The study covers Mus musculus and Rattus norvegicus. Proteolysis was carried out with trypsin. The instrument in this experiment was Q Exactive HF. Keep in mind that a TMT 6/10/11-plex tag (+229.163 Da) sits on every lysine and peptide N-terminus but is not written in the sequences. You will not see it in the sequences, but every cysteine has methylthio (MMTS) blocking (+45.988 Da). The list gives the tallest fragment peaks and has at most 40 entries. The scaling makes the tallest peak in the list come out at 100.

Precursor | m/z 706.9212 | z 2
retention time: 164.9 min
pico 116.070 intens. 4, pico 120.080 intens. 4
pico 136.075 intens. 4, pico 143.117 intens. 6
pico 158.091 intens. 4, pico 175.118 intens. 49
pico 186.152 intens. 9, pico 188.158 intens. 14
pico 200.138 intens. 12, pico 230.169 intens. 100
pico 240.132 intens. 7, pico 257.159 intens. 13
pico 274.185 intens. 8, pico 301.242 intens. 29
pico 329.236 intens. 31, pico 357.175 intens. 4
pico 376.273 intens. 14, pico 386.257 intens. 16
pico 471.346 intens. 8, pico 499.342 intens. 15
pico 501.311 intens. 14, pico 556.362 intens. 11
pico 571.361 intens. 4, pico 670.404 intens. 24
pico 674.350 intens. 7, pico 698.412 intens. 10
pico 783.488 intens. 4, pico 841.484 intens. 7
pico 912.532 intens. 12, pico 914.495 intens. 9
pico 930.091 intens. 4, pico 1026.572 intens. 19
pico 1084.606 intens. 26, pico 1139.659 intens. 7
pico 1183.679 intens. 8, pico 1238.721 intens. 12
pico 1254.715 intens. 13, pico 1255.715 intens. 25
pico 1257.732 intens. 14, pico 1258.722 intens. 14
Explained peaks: 175.118 -> y_1; 274.185 -> y_2; 501.311 -> y_4; 914.495 -> y_8; 1084.606 -> y_10; 329.236 -> b_1; 386.257 -> b_2; 499.342 -> b_3; 556.362 -> b_4; 670.404 -> b_5; 783.488 -> b_6; 912.532 -> b_7; 1026.572 -> b_8; 1139.659 -> b_9; 1238.721 -> b_10; 158.091 -> y_1-NH3; 257.159 -> y_2-NH3; 301.242 -> a_1; 471.346 -> a_3; 698.412 -> precursor-NH3^2+; 357.175 -> int NLE; 230.169 -> cleaved tag
Proposed sequence: VGLGNLENIVR
Match probability: 75%
Other possibilities: VGIGNLENIVR (25%)
Mass alone cannot separate the I and L versions.
Observed mass: 1411.828 Da